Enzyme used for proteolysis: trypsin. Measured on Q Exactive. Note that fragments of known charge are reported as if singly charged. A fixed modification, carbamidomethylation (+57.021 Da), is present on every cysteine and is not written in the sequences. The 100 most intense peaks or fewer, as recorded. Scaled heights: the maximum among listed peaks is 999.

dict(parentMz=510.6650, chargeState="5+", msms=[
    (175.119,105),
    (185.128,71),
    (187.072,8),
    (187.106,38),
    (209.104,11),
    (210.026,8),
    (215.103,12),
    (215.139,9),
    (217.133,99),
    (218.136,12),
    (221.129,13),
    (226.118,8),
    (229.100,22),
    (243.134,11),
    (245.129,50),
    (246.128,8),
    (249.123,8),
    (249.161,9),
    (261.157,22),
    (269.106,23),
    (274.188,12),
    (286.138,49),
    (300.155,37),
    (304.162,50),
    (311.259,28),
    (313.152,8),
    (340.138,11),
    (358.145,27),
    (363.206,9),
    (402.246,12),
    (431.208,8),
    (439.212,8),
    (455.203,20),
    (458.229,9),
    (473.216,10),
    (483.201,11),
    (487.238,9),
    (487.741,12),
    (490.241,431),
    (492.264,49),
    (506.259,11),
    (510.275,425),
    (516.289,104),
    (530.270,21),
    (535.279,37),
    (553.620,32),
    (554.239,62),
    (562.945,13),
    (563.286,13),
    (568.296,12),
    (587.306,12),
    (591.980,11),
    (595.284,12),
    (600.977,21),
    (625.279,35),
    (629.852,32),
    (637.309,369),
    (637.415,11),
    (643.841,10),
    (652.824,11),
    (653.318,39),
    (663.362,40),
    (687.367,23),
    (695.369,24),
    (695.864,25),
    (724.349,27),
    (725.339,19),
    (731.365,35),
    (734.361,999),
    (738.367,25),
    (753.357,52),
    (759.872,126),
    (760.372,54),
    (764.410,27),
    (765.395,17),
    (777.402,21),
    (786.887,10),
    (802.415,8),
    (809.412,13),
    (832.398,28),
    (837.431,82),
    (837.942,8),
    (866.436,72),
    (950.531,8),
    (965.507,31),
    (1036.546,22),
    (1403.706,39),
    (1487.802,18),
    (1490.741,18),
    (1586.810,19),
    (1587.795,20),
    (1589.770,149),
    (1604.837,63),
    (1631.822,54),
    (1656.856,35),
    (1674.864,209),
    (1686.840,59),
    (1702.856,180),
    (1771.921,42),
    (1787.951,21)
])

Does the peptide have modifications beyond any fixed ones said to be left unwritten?
No, nothing to report.

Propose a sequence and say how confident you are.
1. IADVMHAVLGTHKEEAIPFWER: 99%

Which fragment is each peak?
175.12 is y1+, 185.13 is b2+, 187.07 is internal AD, 187.11 is internal DV-CO, 209.10 is internal HA, 215.10 is internal DV, 217.13 is internal PF-CO, 218.14 is internal PF-CO 13C, 245.13 is internal PF, 269.11 is internal MH, 286.14 is internal ADV, 300.16 is b3+, 304.16 is y2+, 431.21 is internal PFW, 439.21 is internal VMHA, 473.22 is y3-NH3+, 483.20 is internal DVMH, 490.24 is y3+, 530.27 is b5+, 568.30 is b16+++, 637.31 is y4+, 687.37 is b13++, 734.36 is y5+, 738.37 is b7+, 837.43 is b8+, 1631.82 is b15+, 1674.86 is a16+, 1702.86 is b16+

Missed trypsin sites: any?
1; cleavage was missed after K13.

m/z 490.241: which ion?
m/z: 490.241 | Ion: y3+ | Description: the last 3 residues (WER), charge 1+